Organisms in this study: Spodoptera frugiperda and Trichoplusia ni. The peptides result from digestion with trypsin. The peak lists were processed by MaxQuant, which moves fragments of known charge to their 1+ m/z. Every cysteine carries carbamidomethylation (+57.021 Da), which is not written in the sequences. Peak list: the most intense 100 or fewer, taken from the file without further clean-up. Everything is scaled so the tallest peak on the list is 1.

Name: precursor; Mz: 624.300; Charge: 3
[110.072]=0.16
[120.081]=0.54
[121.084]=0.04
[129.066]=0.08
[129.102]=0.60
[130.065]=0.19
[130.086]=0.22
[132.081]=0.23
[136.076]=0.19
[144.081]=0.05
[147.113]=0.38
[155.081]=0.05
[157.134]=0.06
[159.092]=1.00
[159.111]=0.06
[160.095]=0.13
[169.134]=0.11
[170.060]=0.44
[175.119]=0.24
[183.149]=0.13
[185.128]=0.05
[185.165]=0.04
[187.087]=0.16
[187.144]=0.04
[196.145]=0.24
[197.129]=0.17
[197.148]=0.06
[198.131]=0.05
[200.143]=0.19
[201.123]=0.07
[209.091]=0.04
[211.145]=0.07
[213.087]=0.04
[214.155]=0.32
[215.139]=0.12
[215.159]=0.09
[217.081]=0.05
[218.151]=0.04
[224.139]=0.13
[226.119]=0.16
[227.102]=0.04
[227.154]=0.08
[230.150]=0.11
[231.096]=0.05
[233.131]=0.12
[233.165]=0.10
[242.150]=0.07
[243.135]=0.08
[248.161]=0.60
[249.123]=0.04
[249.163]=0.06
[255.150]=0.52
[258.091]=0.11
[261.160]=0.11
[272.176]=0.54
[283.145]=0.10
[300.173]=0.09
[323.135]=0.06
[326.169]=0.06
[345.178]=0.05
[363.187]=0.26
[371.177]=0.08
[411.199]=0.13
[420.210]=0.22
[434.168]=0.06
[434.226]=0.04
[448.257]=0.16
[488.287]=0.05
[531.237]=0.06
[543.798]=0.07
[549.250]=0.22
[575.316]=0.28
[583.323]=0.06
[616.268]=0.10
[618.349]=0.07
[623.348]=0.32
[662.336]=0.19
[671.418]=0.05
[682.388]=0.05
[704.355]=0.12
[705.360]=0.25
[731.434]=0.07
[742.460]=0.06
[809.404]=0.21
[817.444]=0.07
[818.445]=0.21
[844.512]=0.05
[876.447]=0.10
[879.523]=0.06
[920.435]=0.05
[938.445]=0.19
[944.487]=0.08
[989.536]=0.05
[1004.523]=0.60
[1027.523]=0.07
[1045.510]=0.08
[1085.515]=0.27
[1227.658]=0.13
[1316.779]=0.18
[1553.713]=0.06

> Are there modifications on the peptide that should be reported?
No, none.

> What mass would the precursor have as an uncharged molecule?
Multiplying (m/z − 1.00728) by 3 gives a neutral mass of 1869.878 Da.

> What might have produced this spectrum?
1) WLEDNKFEFLEGDTK	99%

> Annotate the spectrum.
imm(F) = 120.081; imm(F) isotope = 121.084; y1-H2O = 129.102; y1-NH3 = 130.086; y1 = 147.113; imm(W) = 159.092; imm(W) isotope = 160.095; y2-H2O = 230.150; y2 = 248.161; y2 isotope = 249.163; a2 = 272.176; b2 = 300.173; y3-H2O = 345.178; y3 = 363.187; b3-H2O = 411.199; y4 = 420.210; y5-H2O = 531.237; y5 = 549.250; y6 = 662.336; y7 = 809.404; y8-H2O = 920.435; y8 = 938.445; y9 = 1085.515; y13-H2O = 1553.713

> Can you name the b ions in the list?
b2.

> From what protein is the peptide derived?
Eukaryotic translation initiation factor 4 gamma 3 isoform X1 (LOC118281452, A0A9R0DKE6, Spodoptera frugiperda), residues 1657 to 1671; number of other genes with the same peptide: 1.

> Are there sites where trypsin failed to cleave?
1 altogether: after K6.